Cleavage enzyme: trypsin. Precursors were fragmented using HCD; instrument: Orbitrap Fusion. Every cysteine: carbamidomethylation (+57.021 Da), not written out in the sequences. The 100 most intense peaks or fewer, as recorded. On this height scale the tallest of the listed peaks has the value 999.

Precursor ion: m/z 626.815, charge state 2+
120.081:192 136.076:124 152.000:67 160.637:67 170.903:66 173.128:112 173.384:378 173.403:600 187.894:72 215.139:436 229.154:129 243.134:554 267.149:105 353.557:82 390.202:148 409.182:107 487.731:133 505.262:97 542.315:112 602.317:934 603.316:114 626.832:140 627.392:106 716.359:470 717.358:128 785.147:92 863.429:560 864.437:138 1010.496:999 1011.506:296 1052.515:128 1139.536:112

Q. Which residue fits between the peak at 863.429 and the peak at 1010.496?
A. The match is phenylalanine (F): gap 147.067, residue mass 147.068.

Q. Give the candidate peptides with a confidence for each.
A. LEFFNPGN(deam)SVK [90%]

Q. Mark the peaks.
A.
mz,ion
1010.496,y9
602.317,y6
863.429,y8
243.134,b2
716.359,y7
215.139,a2
1011.506,y9 isotope
120.081,imm. F
390.202,b3
864.437,y8 isotope
229.154,y2-17
717.358,y7 isotope
603.316,y6 isotope
1139.536,y10
505.262,y5